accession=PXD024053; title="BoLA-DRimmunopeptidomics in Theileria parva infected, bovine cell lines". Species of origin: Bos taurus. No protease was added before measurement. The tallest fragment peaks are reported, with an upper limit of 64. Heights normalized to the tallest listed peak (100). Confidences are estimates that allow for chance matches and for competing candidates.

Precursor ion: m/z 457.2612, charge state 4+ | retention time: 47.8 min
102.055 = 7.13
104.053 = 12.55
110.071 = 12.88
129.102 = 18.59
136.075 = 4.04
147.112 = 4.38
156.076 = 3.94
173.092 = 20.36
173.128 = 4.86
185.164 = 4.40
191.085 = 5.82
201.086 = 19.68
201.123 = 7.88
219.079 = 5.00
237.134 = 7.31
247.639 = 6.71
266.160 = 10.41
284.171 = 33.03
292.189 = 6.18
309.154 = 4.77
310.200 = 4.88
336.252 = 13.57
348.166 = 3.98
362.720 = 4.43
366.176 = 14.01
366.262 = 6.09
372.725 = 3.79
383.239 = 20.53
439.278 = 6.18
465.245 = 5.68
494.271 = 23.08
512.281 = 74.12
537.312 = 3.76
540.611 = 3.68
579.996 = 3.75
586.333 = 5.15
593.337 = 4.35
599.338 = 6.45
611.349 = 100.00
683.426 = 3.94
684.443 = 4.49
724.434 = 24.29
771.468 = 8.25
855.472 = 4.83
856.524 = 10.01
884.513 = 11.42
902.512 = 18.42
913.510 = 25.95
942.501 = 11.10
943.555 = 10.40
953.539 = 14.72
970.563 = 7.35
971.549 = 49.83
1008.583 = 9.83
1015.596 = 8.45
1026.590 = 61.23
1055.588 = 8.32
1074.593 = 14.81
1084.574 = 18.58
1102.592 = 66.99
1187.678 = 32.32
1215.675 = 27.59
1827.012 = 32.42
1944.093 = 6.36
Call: AENKKSLLSMLVEVHK
Match confidence: confident, 99%
Cleavages seen: 10 of 15
Taxon: Bos taurus
Measured neutral mass: 1825.016 Da
Order not fixed by the main ion series: A1-E2, N3-L7
Explained peaks:
611.35,y5+
512.28,y4+
1102.59,b10+
971.55,b9+
284.17,y2+
1187.68,a11+
1215.68,b11+
913.51,precursor++
724.43,y6+
494.27,y4-H2O+
383.24,y3+
173.09,a2+
201.09,b2+
129.10,y1-H2O+
1084.57,b10-H2O+
1074.59,a10+
953.54,b9-H2O+
366.18,internal EVH
110.07,Imm-H
104.05,Imm-M
884.51,b8+
942.50,y8+
266.16,y2-H2O+
943.56,a9+
856.52,a8+
1055.59,y9+
201.12,internal SL
237.13,internal VH
102.06,Imm-E
247.64,y4-H2O++
599.34,b11-H2O++
191.09,internal SM-CO
465.25,internal VEVH
219.08,internal SM
173.13,internal SL-CO
855.47,y7+
362.72,y6++
147.11,y1+
593.34,y5-H2O+
348.17,internal EVH-H2O